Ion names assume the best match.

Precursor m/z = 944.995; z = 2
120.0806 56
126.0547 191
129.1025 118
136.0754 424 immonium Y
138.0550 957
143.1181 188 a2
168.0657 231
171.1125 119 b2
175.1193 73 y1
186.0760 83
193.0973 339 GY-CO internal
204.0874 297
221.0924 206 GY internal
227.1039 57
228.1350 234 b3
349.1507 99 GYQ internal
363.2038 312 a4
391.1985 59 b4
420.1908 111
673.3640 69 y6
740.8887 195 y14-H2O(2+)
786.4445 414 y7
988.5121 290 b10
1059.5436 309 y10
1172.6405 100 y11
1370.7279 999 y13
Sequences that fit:
1) AVGYQPTLASDLGALQER	0.99
Modified residues: none
Formula: C82H133N23O28
Explained intensity: 68%
Bond coverage: 10 of 17
Neutral mass: 1887.975 Da
Stretches of unproven order: A1-V2, P6-T7, A9-S10, G13-E17

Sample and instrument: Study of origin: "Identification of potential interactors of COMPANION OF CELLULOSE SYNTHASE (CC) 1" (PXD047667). Species: Arabidopsis thaliana. Conditions of this sample: material: seedlings; time: 10 days growth; medium: liquid half-strength Murashige and Skoog with 1% sucrose; extract: microsomal fraction, anti-GFP immunoprecipitation. Proteins were cut into peptides with trypsin. Mass spectrometer: Q Exactive HF. Fragmentation method: HCD.